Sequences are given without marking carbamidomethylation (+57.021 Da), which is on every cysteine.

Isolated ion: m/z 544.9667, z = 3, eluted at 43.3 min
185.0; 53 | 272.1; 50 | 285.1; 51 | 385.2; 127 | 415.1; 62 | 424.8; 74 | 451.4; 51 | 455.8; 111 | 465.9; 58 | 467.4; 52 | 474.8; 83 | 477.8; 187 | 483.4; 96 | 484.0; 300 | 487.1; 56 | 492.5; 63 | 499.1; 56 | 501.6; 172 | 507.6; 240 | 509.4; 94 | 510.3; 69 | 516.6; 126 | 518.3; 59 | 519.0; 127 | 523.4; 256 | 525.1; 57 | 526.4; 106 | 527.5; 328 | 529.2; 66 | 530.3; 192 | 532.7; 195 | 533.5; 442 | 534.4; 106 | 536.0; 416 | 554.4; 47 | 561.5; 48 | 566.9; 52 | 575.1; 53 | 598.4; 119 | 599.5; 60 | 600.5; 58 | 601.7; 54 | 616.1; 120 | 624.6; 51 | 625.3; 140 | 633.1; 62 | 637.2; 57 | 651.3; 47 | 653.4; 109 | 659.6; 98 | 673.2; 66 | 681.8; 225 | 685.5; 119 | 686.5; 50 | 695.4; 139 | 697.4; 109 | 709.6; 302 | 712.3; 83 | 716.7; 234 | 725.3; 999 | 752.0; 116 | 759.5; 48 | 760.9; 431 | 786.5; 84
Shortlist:
#1 IASYKHFTSNVLPR (confidence 99%)
Matched intensity: 36% | Bonds covered: 7 of 13 | Observed mass: 1631.878 Da | Residues the ladder does not order: S3-K5, H6-F7, N10-V11, L12-R14
Annotated peaks:
185.0	b_2
385.2	y_3
474.8	b_8²⁺
484.0	y_4 or y_12³⁺
507.6	y_13³⁺
509.4	b_9-H2O²⁺
518.3	b_9²⁺
536.0	y_9²⁺
598.4	y_5
599.5	y_5 iso1
625.3	b_11²⁺
681.8	y_11²⁺ or b_12²⁺
685.5	y_6
686.5	y_6 iso1
725.3	y_12²⁺
786.5	y_7

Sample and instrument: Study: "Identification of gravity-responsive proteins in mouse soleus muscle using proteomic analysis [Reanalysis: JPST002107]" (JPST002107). The sample derives from Mus musculus. Proteolysis: trypsin. The measurements used LTQ Orbitrap Elite as the mass spectrometer and CID for fragmentation. Fragments were measured at unit resolution, so match them within 0.5 m/z.